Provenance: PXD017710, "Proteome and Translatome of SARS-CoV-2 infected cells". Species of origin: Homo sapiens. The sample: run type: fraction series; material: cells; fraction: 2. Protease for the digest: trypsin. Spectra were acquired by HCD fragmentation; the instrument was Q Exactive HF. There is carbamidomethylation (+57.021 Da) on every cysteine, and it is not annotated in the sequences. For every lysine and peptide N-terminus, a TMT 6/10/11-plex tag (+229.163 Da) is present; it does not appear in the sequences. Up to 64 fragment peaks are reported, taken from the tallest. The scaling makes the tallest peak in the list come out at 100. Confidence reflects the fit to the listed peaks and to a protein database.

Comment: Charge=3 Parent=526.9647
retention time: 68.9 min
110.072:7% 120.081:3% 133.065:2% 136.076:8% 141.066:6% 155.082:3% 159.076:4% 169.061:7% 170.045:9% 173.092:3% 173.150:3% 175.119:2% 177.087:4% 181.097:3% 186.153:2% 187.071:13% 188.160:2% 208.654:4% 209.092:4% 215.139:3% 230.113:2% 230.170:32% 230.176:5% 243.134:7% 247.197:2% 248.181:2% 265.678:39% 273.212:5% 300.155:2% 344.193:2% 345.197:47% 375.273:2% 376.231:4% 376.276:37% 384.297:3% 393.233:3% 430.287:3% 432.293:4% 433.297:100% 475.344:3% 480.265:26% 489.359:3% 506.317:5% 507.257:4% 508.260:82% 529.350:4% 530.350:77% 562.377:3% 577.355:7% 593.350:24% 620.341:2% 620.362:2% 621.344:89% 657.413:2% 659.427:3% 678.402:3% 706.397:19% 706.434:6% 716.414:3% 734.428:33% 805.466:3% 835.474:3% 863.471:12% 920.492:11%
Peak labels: immonium Y (136.076); internal-PG (155.082); internal-EG-CO (159.076); internal-EG-H2O (169.061); internal-EG (187.071); internal-LE-CO (215.139); cleaved tag (230.170); internal-LE (243.134); y3++ (265.678); internal-LEG (300.155); b1 (345.197); y1 (376.276); y2 (433.297); a2 (480.265); b2 (508.260); y3 (530.350); a3 (593.350); b3 (621.344); a4 (706.434); y5 (716.414); b4 (734.428); a5 (835.474); b5 (863.471); b6 (920.492)
Match: DYILEGEPGK 0.99
Formula: C66[13C]8H117N13[15N]2O22; Monoisotopic mass: 1577.8707 Da; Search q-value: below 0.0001; Protein match: Signal recognition particle subunit SRP68 (SRP68, Q9UHB9); Stretches of unproven order: none